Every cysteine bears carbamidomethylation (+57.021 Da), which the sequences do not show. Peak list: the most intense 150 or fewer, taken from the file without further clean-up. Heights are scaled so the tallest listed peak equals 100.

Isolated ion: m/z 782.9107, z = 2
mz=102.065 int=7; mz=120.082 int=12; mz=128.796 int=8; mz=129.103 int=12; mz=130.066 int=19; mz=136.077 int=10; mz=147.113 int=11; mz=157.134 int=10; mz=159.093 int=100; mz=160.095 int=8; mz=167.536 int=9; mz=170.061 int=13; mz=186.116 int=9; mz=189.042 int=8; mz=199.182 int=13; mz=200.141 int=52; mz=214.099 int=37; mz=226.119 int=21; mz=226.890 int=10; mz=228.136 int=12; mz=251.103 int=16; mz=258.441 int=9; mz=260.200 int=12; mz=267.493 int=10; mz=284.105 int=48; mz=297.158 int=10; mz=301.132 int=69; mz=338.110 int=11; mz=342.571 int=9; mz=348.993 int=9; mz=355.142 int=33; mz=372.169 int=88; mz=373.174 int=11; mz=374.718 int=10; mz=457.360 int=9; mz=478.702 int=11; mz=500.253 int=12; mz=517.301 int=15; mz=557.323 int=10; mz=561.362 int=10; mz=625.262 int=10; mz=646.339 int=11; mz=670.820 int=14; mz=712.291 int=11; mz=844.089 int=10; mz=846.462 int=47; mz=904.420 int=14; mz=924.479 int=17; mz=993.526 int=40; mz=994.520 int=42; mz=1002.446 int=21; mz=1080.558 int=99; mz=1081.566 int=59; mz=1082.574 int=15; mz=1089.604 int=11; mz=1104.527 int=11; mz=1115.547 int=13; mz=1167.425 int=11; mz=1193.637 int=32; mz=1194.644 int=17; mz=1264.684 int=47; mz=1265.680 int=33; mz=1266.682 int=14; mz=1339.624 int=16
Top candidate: WNALSFSIEEQLK (prob. 0.99)
Modifications: none
Calculated monoisotopic mass: 1563.7933 Da
Error: +8.6 ppm
Explained intensity: 59%
Protein: Probable ATP-dependent RNA helicase DDX60 (DDX60, Q8IY21)
Protein positions: 601-613
Species: Homo sapiens
Peak annotations:
159.09  immonium W
1080.56  y9
372.17  b3
301.13  b2
1081.57  y9 iso1
284.11  b2-NH3
1264.68  y11
846.46  y7
993.53  y8
355.14  b3-NH3
1265.68  y11 iso1
1193.64  y10
1194.64  y10 iso1
517.30  y4
1082.57  y9 iso2
1266.68  y11 iso2
129.10  y1-H2O
260.20  y2
120.08  immonium F
646.34  y5
373.17  b3 iso1
147.11  y1
160.10  immonium W iso1

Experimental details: The sample was obtained from Homo sapiens. Sample details: material: cell line. Enzymatic digestion was performed using trypsin. Fragmentation technique: HCD.